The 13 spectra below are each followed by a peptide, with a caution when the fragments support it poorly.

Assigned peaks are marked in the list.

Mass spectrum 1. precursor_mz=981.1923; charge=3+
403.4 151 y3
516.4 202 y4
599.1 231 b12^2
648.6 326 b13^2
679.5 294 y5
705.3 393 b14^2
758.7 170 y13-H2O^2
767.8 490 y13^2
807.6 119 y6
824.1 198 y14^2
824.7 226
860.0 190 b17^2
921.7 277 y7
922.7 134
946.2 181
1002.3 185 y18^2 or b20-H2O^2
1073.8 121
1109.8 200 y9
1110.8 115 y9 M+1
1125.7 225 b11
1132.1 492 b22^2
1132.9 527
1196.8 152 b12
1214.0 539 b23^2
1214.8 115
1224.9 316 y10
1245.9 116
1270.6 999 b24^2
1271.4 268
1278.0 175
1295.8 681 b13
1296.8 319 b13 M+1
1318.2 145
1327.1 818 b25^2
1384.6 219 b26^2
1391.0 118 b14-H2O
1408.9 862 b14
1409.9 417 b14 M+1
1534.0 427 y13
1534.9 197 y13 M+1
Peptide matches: {"QILGQLD[Carbamidomethyl]GGSVAVLPVIDSTNQYLLDR": "very low", "[Carbamidomethyl]-QILGQLDGGSVAVLPVIDSTNQYLLDR": "very low"}

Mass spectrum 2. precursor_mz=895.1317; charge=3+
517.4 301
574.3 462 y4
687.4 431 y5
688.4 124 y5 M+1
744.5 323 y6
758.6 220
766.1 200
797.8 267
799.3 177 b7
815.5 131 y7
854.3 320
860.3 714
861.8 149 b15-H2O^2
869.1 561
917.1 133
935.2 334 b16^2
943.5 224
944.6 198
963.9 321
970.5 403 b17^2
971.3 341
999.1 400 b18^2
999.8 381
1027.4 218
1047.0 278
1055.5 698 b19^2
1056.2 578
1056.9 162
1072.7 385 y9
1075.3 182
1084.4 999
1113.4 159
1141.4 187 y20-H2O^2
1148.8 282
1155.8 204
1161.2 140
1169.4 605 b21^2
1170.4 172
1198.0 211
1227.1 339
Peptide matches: {"RVEESVVNQGWITLQEAGINLD[Carbamidomethyl]R": "very low"}

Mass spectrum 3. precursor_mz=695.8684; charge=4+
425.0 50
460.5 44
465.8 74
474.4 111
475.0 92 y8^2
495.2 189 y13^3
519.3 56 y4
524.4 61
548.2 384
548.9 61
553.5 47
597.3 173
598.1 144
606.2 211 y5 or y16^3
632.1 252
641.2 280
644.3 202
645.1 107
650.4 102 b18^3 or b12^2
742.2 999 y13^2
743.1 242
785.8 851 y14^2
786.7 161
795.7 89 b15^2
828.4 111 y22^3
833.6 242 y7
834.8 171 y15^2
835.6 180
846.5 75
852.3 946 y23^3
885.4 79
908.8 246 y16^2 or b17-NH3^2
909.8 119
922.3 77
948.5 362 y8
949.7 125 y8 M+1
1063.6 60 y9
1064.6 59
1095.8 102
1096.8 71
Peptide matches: {"QVAVRPQSVFVSPPPKDN[Deamidated]NLSC[Carbamidomethyl]ALR": "low", "QVAVR[Deamidated]PQSVFVSPPPKDNNLSC[Carbamidomethyl]ALR": "very low", "QVAVRPQ[Deamidated]SVFVSPPPKDNNLSC[Carbamidomethyl]ALR": "very low", "Q[Deamidated]VAVRPQSVFVSPPPKDNNLSC[Carbamidomethyl]ALR": "very low"}

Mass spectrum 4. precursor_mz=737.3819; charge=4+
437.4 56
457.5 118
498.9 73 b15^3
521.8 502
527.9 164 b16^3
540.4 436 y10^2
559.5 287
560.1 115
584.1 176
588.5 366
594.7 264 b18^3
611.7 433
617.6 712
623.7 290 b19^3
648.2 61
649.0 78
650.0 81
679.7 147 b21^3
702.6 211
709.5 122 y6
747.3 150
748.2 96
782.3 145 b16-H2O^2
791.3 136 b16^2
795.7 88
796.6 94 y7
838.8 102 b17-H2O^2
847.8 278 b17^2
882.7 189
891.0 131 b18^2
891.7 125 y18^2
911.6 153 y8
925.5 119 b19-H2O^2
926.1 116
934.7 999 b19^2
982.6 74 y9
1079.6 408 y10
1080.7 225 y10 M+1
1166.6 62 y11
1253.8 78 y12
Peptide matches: {"[Carbamidomethyl]-KPPRPGAPGHLGSLASLSSPADSYNEGVK": "very low", "KPPRPGAPGH[Carbamidomethyl]LGSLASLSSPADSYNEGVK": "very low", "K[Carbamidomethyl]PPRPGAPGHLGSLASLSSPADSYNEGVK": "very low"}

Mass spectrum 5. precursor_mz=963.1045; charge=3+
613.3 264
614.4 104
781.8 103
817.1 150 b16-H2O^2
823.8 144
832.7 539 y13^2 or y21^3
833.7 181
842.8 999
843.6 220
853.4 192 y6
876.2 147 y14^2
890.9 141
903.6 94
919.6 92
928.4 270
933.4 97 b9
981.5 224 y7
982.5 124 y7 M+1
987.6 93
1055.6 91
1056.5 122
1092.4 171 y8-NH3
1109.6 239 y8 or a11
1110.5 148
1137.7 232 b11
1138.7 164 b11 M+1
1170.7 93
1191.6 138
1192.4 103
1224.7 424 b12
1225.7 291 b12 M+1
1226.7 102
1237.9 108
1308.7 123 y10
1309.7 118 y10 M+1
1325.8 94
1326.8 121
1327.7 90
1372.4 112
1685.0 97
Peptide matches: {"SFGTRPLSSGFSPEEAQQQDE[Carbamidomethyl]EFEK": "very low", "SFGTRPLSSGFSPEEAQQQDEE[Carbamidomethyl]FEK": "very low", "SFGTRPLSSGFSPEEAQQQD[Carbamidomethyl]EEFEK": "very low", "SFGTRPLSSGFSPEEAQQQDEEFE[Carbamidomethyl]K": "very low"}

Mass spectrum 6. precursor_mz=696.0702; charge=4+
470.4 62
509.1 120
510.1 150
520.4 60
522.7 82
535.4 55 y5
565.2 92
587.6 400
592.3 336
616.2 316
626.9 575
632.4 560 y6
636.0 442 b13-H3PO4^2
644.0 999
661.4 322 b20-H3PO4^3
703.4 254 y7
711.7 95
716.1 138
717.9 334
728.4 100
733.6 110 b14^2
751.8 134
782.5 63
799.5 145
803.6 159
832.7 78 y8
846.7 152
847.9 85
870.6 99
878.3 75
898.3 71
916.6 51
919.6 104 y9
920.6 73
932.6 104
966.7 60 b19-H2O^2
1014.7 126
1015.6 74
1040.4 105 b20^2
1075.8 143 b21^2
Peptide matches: {"GGLKGSKSEDS[Phospho]ELPPQTASEAPSEGSR": "very low", "GGLKGS[Phospho]KSEDSELPPQTASEAPSEGSR": "very low", "GGLKGSKS[Phospho]EDSELPPQTASEAPSEGSR": "very low", "GGLKGSKSEDSELPPQT[Phospho]ASEAPSEGSR": "very low"}

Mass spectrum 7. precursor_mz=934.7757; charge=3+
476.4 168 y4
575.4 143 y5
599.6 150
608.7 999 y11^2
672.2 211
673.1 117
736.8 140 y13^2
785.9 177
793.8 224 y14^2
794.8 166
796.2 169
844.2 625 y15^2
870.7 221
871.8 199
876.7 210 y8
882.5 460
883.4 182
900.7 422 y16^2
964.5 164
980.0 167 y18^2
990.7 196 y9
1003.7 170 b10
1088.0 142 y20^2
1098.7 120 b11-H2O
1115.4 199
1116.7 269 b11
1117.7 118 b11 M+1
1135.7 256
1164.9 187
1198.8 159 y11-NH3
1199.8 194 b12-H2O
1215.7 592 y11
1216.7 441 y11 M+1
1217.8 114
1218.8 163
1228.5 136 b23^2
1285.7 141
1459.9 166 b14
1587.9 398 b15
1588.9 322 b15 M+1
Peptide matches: {"VLNSQSESSALTNQQPQNN[Deamidated]GEVQNSK": "moderate", "VLNSQSESSALTNQQPQN[Deamidated]NGEVQNSK": "very low"}

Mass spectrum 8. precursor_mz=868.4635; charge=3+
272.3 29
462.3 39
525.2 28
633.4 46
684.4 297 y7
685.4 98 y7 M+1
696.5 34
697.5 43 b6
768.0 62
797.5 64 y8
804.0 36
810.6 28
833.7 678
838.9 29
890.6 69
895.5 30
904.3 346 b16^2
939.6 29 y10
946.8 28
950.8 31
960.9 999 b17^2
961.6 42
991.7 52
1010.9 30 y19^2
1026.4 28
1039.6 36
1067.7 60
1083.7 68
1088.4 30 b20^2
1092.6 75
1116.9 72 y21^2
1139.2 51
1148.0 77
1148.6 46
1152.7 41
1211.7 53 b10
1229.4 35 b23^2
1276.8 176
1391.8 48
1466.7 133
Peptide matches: {"[Acetyl]-DTIVLLC[Carbamidomethyl]KPEPELNAAIPSANPAK": "very low"}

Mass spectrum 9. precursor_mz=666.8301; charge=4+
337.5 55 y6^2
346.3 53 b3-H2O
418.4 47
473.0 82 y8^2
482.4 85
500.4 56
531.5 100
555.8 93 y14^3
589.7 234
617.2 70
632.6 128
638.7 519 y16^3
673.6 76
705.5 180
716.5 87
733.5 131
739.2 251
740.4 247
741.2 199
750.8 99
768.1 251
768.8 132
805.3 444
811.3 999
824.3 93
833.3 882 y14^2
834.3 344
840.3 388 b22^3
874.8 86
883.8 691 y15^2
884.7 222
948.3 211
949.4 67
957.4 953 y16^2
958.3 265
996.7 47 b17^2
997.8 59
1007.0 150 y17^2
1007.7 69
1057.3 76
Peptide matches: {"FSESTTVFTGQC[Carbamidomethyl]FIDRN[Deamidated]GKEVLK": "moderate"}

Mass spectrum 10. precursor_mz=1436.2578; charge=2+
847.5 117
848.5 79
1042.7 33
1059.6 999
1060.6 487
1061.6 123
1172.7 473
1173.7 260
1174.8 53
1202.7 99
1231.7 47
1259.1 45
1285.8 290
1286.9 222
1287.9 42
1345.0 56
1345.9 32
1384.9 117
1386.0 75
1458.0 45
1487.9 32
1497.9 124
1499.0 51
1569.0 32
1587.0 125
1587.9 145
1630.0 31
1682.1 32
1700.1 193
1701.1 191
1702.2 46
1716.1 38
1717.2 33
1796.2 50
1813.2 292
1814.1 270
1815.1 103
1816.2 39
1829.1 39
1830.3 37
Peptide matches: unassigned

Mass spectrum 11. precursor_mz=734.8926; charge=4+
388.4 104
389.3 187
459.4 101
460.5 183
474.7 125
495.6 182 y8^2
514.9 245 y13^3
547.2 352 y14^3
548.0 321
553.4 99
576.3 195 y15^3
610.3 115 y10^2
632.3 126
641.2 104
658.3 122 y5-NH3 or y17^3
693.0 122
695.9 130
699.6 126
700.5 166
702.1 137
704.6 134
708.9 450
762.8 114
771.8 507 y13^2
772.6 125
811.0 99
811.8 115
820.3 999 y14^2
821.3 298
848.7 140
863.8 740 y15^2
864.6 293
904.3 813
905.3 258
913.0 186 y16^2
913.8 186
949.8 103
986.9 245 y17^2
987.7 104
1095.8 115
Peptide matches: {"QVAVRPQSVFVSPPPKDN[Deamidated]NLSC[Carbamidomethyl]ALRR": "low", "QVAVRPQSVFVSPPPKDNN[Deamidated]LSC[Carbamidomethyl]ALRR": "very low"}

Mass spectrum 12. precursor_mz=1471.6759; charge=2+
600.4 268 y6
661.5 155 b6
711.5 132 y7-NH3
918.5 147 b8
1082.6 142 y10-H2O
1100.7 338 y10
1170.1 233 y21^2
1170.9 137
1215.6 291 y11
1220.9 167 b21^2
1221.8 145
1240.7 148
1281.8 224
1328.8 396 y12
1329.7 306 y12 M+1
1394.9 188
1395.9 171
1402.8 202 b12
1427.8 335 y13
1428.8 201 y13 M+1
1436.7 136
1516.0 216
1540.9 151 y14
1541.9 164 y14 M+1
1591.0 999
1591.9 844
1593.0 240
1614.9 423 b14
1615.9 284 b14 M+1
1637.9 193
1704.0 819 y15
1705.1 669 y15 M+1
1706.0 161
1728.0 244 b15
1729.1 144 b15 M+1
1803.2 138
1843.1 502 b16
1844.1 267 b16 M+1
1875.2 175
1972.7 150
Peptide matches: {"[Formyl]-FGELEGWAPSHYLVLDENEQPDPSGK": "very low"}

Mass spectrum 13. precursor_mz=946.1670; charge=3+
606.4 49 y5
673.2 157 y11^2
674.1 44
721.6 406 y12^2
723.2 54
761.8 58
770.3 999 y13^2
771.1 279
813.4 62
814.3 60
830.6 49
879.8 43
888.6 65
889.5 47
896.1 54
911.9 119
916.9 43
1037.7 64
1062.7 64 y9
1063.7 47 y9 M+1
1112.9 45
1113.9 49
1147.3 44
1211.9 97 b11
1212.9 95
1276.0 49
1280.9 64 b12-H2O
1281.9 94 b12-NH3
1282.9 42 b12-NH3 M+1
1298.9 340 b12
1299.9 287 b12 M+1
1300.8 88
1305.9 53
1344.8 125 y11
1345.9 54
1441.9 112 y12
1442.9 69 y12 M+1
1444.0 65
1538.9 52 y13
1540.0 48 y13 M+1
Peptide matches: {"QVAVRPQSVFVSPPPK[Carbamidomethyl]DNNLSC[Carbamidomethyl]ALR": "very low", "QVAVRPQSVFVSPPPKD[Carbamidomethyl]NNLSC[Carbamidomethyl]ALR": "very low"}

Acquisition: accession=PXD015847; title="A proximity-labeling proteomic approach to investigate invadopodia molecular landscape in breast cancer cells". The sample was obtained from Homo sapiens. BioID proximity biotinylation was used to map the in-cell neighbours of the invadopodia protein Tks5 in MDA-MB-231 breast cancer cells seeded on gelatin. Biotinylated proteins captured from cells expressing full-length Tks5-BirA*, PX-domain-deleted Tks5-BirA* (short form, not localized to invadopodia) or BirA* alone were compared by label-free quantification, with biological duplicates each injected three times. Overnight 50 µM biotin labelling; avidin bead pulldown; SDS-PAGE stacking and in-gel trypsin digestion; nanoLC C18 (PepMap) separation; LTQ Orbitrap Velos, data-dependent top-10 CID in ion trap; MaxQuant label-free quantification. The protease used was trypsin. Mass spectrometer used: LTQ Orbitrap Velos. MS2 resolution: low (0.5 m/z tolerance).